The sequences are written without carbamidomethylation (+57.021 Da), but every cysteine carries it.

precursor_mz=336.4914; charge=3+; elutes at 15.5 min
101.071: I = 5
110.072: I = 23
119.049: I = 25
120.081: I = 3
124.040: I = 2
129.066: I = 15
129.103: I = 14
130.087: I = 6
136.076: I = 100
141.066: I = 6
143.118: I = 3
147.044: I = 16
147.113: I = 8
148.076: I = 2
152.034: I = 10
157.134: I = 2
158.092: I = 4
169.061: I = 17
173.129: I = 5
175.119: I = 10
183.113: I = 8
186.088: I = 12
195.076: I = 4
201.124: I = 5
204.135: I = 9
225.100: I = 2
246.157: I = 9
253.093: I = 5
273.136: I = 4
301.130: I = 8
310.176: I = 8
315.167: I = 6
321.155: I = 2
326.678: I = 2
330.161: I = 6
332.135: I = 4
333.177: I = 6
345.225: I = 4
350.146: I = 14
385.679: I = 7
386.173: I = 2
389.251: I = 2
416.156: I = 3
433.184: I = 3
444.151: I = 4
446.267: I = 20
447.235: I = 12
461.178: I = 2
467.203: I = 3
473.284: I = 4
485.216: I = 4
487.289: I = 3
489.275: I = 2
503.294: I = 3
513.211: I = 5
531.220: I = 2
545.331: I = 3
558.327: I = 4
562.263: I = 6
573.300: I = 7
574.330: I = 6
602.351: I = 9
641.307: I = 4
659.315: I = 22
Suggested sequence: YGQPDHYK (prob. 0.99)
Formula: C46H62N12O14; Precursor error: +1.5 ppm; Backbone bonds with an ion: 5 of 7; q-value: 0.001; Source protein: Neutral metalloproteinase (A0A173FE45); Organism: Bacillus amyloliquefaciens; Observed mass: 1006.452 Da
Peak identities:
101.071: I = 5 (imm. Q)
110.072: I = 23 (imm. H)
119.049: I = 25 (n/a)
120.081: I = 3 (n/a)
124.040: I = 2 (n/a)
129.066: I = 15 (n/a)
129.103: I = 14 (y1-H2O)
130.087: I = 6 (y1-NH3)
136.076: I = 100 (imm. Y)
141.066: I = 6 (n/a)
143.118: I = 3 (n/a)
147.044: I = 16 (n/a)
147.113: I = 8 (y1)
148.076: I = 2 (n/a)
152.034: I = 10 (n/a)
157.134: I = 2 (n/a)
158.092: I = 4 (n/a)
169.061: I = 17 (n/a)
173.129: I = 5 (n/a)
175.119: I = 10 (n/a)
183.113: I = 8 (n/a)
186.088: I = 12 (n/a)
195.076: I = 4 (n/a)
201.124: I = 5 (n/a)
204.135: I = 9 (n/a)
225.100: I = 2 (n/a)
246.157: I = 9 (n/a)
253.093: I = 5 (n/a)
273.136: I = 4 (n/a)
301.130: I = 8 (n/a)
310.176: I = 8 (y2)
315.167: I = 6 (n/a)
321.155: I = 2 (a3)
326.678: I = 2 (n/a)
330.161: I = 6 (y5^2+)
332.135: I = 4 (n/a)
333.177: I = 6 (n/a)
345.225: I = 4 (n/a)
350.146: I = 14 (int(PDH))
385.679: I = 7 (y6-NH3^2+)
386.173: I = 2 (n/a)
389.251: I = 2 (n/a)
416.156: I = 3 (int(DHY))
433.184: I = 3 (n/a)
444.151: I = 4 (n/a)
446.267: I = 20 (n/a)
447.235: I = 12 (y3)
461.178: I = 2 (n/a)
467.203: I = 3 (n/a)
473.284: I = 4 (n/a)
485.216: I = 4 (n/a)
487.289: I = 3 (n/a)
489.275: I = 2 (n/a)
503.294: I = 3 (n/a)
513.211: I = 5 (int(PDHY))
531.220: I = 2 (n/a)
545.331: I = 3 (n/a)
558.327: I = 4 (n/a)
562.263: I = 6 (y4)
573.300: I = 7 (n/a)
574.330: I = 6 (n/a)
602.351: I = 9 (n/a)
641.307: I = 4 (y5-H2O)
659.315: I = 22 (y5)

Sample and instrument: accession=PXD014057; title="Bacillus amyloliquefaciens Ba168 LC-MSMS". The specimen is from Bacillus amyloliquefaciens. Experimental condition: strain: Ba168 (CGMCC 6462); material: culture supernatant proteins; medium: inorganic nitrogen medium (glucose, ammonium sulfate); time: 72 h; extract: ammonium sulfate precipitate, tryptic digest. The digesting enzyme was trypsin. Spectrometer: Q Exactive.